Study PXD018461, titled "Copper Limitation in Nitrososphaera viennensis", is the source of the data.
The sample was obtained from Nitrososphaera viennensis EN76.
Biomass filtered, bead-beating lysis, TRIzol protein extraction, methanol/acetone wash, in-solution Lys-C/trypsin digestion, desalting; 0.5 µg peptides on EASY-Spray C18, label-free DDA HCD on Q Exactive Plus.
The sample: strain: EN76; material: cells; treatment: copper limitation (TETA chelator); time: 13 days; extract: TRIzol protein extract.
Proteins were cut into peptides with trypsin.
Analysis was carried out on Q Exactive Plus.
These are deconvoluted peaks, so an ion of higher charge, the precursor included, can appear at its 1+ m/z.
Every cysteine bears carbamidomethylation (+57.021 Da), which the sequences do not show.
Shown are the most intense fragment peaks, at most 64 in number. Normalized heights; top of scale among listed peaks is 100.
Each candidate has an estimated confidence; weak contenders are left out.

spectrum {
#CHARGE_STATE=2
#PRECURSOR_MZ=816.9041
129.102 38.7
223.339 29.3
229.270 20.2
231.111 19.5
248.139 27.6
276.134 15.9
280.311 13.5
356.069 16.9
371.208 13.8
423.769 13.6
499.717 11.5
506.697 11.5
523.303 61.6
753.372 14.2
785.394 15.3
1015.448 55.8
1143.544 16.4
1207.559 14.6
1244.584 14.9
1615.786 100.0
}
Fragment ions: y4 at 523.303; y6 +FD at 785.394; y8 +DD at 1015.448; y9 +K at 1143.544; y10 +T at 1244.584; b2 +QF at 276.134; y1-H2O at 129.102; y8-NH3 2+ at 499.717; b3-H2O at 371.208; a2 at 248.139
Assignment: QFLTKDDFDGYRK
Match confidence: 0.99
Modified residues: none
Elemental formula: C74H109N19O23
Precursor error: -0.4 ppm
Intensity explained: 52%
Backbone bonds with an ion: 6 of 12
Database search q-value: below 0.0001
Source protein: Poly(3-hydroxyalkanoate) polymerase subunit PhaE (phaE, A0A060HLN6)
Residues: 177-189
Organism: Nitrososphaera viennensis
Precursor neutral mass: 1631.794 Da